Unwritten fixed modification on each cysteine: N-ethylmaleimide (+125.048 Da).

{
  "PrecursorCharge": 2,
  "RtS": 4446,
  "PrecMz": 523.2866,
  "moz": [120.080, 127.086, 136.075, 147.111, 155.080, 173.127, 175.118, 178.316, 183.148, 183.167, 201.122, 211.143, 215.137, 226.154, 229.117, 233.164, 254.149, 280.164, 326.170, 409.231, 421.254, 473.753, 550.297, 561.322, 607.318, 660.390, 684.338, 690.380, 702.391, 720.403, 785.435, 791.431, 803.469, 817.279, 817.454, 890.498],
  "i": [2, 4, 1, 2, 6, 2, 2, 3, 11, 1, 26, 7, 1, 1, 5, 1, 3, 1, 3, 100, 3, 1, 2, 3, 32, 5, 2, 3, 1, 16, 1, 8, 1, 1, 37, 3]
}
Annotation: 175.118 -> y1 +R, 421.254 -> y3 +FV, 550.297 -> y4 +E, 607.318 -> y5 +G, 720.403 -> y6 +L, 817.454 -> y7 +P, 409.231 -> y7^2+, 229.117 -> b2 +DL, 326.170 -> b3 +P, 702.391 -> y6-18, 201.122 -> a2, 183.148 -> internal-LP-28, 211.143 -> internal-LP, 120.080 -> imm F
Match: DLPLGEFVR
P(correct): 99%
Could also be: -
Mods: none; Elemental formula: C48H76N12O14; Theoretical neutral mass: 1044.5604 Da; Precursor error: -1.7 ppm; Matched intensity: 82%; Bond coverage: 6 of 8; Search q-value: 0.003; Specificity: one end was not made by the enzyme

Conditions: The study's record names Yarrowia lipolytica and Rhodotorula toruloides. Sample details: strain: IFO0880; material: cells; method: label-free data-dependent acquisition, Orbitrap Fusion Lumos. Protein digestion was performed with trypsin. Peptides were fragmented with HCD.